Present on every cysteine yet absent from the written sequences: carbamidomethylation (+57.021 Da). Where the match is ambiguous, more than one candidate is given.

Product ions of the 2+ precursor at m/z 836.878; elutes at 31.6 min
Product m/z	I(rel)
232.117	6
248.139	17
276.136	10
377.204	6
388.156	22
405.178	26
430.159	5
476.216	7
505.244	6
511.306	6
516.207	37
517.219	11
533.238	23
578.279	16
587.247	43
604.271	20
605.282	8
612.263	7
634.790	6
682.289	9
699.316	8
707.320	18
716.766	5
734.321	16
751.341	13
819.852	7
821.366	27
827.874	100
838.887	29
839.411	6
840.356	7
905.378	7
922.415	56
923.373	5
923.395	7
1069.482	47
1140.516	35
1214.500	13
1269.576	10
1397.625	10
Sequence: QFEQAFTNESNTEK (confidence 99%)
Chemical formula: C71H105N19O28; Theoretical neutral mass: 1671.7376 Da; Explained intensity: 80%; Backbone bonds with an ion: 9 of 13; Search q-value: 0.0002; Order not fixed by the main ion series: Q1-F2, S10-N11, T12-K14
Annotation: 377.204 y3+, 578.279 y5+, 707.320 y6+, 821.366 y7+, 922.415 y8+, 1069.482 y9+, 1140.516 y10+, 634.790 y11++, 1397.625 y12+, 699.316 y12++, 276.136 b2+, 405.178 b3+, 533.238 b4+, 604.271 b5+, 751.341 b6+, 905.378 y8-NH3+, 388.156 b3-NH3+, 516.207 b4-NH3+, 587.247 b5-NH3+, 734.321 b6-NH3+, 248.139 a2+, 505.244 a4+, 827.874 precursor-H2O++, 476.216 int. FEQA

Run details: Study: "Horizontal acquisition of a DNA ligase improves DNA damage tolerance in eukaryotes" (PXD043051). The sample material stems from Adineta vaga. Conditions of this sample: material: whole animal soluble protein extract. Digestion was done with trypsin. The mass spectrometer was timsTOF Pro.